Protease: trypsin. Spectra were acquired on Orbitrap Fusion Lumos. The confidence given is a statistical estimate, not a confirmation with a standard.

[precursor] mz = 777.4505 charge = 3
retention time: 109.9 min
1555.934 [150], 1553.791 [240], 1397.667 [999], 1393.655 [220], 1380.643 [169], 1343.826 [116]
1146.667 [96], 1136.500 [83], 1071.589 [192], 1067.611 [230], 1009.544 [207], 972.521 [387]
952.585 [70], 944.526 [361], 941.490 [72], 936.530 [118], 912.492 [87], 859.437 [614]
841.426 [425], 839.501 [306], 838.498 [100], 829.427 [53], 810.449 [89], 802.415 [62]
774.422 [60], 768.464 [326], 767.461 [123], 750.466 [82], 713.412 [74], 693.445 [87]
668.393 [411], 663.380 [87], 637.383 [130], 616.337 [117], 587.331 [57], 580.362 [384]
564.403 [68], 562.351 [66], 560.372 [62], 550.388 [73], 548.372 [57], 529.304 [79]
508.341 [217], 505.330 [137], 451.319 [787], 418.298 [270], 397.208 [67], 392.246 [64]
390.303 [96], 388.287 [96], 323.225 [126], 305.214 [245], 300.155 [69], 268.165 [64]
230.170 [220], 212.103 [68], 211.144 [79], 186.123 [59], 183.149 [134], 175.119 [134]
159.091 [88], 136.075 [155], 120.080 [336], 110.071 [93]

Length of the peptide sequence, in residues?
16 amino acid residues.

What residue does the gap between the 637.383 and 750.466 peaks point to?
The peaks are 113.083 apart, matching leucine or isoleucine (L/I) with residue mass 113.084.

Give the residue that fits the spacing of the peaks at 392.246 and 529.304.
They sit 137.058 apart, and that matches histidine (H) (residue mass 137.059).

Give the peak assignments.
451.319 y1
508.341 y2
637.383 y3
750.466 y4
936.530 y6
1146.667 y8
392.246 b1
529.304 b2
616.337 b3
802.415 b4
859.437 b5
972.521 b6
1071.589 b7
841.426 b5-H2O
774.422 a4
944.526 a6
268.165 PLG internal
300.155 LGE internal
397.208 PLGE internal
110.071 imm(H)
159.091 imm(W)
305.214 tag ion

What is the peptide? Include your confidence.
[+304.2071]-SHSWGIVLPLGELEGK[+304.2071]
Certainty: near certain

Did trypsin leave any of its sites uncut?
Zero missed sites.

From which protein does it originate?
Macrophage colony-stimulating factor 1 (Csf1, P07141), residues 425 to 440.